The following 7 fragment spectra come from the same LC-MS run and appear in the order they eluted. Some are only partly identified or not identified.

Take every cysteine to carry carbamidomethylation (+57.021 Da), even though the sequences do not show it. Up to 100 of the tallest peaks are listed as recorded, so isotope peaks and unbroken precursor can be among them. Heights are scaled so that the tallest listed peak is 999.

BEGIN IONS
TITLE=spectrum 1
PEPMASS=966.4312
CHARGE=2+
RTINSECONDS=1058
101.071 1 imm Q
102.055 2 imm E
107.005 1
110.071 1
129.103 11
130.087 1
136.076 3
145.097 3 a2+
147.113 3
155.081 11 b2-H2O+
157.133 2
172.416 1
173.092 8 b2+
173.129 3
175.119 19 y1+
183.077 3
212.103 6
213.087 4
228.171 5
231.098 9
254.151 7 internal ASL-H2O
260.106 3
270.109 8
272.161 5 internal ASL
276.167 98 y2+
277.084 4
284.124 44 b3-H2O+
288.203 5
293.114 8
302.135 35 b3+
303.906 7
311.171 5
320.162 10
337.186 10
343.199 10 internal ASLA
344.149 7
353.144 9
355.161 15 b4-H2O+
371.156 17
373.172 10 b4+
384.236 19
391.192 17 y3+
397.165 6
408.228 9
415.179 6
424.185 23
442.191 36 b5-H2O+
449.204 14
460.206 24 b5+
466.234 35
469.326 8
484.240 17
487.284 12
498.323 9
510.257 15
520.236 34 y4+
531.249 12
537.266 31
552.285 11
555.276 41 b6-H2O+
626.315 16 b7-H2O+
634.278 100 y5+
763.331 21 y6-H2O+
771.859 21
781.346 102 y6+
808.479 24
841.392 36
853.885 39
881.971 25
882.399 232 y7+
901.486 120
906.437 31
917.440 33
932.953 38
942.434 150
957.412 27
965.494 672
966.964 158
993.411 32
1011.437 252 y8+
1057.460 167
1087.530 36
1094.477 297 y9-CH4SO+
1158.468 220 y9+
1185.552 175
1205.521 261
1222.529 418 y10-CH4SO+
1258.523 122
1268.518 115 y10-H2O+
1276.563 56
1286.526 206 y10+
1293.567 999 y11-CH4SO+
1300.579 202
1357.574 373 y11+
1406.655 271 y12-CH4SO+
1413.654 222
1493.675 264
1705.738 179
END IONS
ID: ATEASLAQM(ox)ETFNEDTR via the M+2 peak
Probability correct: 99%

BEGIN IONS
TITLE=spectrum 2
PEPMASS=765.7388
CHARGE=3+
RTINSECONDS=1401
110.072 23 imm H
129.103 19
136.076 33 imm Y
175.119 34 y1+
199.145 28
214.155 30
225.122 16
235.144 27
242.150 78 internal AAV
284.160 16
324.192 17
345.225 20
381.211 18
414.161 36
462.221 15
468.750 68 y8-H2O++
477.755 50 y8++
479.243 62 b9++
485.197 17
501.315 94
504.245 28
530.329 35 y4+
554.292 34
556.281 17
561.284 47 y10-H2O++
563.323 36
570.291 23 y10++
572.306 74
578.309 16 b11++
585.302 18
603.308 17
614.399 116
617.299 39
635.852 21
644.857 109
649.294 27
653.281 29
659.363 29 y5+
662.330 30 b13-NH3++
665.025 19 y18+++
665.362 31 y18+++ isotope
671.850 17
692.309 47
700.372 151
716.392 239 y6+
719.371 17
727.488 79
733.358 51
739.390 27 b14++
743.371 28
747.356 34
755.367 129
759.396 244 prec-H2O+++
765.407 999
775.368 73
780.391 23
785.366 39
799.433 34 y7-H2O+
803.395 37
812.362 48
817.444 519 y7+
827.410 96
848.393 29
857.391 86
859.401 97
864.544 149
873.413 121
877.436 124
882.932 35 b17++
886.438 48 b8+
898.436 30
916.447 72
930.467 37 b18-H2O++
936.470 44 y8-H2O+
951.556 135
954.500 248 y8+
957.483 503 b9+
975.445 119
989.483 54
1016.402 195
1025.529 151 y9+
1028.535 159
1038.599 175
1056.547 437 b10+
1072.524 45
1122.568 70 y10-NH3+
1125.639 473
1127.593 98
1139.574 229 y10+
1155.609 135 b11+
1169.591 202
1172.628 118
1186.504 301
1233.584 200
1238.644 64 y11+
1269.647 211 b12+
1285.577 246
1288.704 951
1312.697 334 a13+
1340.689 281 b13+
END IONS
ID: TAEPRPYAAVVNAHTGEILER via the M+1 peak
Probability correct: 99%

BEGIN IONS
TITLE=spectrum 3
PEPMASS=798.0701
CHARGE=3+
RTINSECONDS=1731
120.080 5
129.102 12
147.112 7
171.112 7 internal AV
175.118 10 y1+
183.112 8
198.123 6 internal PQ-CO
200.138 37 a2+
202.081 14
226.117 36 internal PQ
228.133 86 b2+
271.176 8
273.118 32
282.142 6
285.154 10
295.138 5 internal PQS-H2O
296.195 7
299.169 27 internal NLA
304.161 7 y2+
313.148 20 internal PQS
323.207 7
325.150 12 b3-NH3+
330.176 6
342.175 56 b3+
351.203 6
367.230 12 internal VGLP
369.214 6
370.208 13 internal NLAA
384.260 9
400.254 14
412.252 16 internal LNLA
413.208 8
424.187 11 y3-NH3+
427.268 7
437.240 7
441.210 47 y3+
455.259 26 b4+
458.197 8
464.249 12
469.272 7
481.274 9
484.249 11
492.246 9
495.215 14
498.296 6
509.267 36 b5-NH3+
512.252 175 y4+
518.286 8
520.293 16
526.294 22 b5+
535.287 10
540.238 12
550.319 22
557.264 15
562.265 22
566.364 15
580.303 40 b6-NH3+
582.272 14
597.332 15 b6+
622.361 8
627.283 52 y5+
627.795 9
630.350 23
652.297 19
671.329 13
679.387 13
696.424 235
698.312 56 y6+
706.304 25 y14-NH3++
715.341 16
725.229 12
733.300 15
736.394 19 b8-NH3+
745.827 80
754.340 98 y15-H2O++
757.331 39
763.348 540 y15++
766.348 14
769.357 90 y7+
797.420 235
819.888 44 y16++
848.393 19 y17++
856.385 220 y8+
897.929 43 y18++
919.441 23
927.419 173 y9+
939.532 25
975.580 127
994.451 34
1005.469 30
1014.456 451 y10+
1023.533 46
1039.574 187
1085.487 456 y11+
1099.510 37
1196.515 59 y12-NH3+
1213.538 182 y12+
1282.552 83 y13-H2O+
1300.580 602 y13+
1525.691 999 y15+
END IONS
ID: NLNLAAVGLPQSQASASAADAHER via the M+1 peak
Probability correct: 99%

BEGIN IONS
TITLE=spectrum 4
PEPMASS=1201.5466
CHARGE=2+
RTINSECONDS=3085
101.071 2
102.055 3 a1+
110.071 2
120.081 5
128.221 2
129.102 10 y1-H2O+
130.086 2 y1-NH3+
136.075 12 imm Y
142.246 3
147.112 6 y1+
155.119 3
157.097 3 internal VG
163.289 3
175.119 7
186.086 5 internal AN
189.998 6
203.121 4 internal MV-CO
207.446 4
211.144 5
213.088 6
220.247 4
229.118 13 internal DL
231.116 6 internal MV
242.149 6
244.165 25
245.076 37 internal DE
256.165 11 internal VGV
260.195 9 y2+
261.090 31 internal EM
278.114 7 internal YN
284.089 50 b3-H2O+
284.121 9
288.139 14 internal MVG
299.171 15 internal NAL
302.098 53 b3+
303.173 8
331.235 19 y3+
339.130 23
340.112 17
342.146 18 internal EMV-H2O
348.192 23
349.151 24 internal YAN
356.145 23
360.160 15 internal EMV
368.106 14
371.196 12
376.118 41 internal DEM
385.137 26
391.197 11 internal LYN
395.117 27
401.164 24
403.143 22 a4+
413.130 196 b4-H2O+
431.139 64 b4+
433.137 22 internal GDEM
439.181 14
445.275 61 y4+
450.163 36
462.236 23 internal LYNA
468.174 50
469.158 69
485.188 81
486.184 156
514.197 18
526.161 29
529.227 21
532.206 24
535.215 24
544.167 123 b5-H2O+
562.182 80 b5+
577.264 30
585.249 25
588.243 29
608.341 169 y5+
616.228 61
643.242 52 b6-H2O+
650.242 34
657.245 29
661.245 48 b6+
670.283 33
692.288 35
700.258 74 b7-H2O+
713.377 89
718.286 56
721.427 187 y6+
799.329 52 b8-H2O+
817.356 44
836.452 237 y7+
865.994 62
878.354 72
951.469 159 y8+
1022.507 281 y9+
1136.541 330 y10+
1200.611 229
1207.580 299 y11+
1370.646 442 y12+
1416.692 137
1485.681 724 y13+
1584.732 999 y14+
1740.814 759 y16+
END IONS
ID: EGDEMVGVVDYANADDLYNALK via the M+1 peak
Probability correct: 99%

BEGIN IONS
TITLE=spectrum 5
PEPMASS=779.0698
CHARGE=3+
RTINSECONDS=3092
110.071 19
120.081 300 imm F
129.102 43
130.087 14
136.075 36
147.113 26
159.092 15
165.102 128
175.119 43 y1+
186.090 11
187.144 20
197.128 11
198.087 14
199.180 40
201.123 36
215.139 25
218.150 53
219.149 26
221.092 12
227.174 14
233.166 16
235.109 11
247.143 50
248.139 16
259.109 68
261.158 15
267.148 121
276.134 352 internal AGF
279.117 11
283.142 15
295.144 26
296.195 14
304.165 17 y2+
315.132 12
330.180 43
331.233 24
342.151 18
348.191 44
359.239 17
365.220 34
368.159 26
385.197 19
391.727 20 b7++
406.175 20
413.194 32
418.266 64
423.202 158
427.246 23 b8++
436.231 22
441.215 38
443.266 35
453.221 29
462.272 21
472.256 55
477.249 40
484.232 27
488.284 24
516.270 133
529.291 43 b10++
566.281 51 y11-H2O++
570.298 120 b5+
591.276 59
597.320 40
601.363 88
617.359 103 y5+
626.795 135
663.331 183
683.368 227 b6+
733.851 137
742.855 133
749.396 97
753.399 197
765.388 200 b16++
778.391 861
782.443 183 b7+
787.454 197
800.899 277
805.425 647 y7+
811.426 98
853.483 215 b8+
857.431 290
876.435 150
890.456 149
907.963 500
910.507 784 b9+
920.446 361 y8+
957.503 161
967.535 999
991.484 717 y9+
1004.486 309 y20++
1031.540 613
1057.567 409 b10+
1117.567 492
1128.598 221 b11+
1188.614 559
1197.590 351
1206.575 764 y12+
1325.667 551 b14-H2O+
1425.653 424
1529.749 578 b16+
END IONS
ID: RLGENIVAGFAGSAADGMSLLER via the M+1 peak
Probability correct: 99%

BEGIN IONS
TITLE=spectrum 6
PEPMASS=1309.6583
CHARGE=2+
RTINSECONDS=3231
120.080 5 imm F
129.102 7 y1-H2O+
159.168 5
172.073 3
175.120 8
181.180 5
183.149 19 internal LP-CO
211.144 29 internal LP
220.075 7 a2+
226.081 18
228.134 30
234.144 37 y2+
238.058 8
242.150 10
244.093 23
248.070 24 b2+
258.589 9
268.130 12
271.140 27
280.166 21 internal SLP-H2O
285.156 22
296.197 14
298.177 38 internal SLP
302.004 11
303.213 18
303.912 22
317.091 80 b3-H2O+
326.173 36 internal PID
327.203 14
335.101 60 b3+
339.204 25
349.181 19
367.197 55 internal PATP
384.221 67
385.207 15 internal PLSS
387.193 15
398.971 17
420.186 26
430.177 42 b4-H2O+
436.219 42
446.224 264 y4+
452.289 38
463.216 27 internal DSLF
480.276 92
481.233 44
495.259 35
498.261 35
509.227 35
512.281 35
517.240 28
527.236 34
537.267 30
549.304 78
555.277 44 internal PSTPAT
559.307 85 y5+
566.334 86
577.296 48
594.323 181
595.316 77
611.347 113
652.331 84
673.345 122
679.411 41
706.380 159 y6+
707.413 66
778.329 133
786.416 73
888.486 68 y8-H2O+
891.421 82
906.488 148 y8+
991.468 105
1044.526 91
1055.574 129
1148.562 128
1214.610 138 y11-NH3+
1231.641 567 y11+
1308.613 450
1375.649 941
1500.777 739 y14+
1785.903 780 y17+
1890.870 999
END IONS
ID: SCSLPLSSPSTPATPIDSLFLPDSK via the M+1 peak
Probability correct: 90%

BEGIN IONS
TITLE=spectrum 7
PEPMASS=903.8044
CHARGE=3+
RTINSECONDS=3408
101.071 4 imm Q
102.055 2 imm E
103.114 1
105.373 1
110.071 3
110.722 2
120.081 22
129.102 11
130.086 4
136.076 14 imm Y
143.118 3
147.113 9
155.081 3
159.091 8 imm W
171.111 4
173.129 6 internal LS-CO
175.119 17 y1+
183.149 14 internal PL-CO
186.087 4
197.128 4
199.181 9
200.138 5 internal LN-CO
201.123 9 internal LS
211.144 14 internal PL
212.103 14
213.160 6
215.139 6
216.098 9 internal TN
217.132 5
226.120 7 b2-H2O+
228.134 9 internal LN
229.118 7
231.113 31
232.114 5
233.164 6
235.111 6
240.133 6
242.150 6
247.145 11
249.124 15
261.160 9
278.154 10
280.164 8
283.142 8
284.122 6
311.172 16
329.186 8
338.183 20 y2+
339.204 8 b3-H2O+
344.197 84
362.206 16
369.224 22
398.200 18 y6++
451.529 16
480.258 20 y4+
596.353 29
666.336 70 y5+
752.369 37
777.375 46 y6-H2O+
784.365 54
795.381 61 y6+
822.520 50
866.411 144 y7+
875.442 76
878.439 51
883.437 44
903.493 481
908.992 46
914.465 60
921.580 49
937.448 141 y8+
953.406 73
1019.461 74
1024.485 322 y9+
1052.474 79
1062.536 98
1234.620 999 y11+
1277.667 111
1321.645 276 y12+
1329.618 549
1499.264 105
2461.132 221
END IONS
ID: DKLNQYLLATNLSPLSAAEWAAYR via the M+1 peak
Probability correct: 70%
Alternatives: DKLN(deam)QYLLATNLSPLSAAEWAAYR (confidence 10%); DKLNQYLLATN(deam)LSPLSAAEWAAYR (confidence 10%)

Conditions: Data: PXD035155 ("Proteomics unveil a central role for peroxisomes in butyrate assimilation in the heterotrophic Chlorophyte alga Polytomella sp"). organism=Polytomella sp. SAG 198.80. Sample conditions: strain: SAG 198.80; material: cells; medium: HAP medium with acetate (1 gC/L); time: exponential growth phase. Cleavage enzyme: trypsin. Acquired on Q Exactive HF.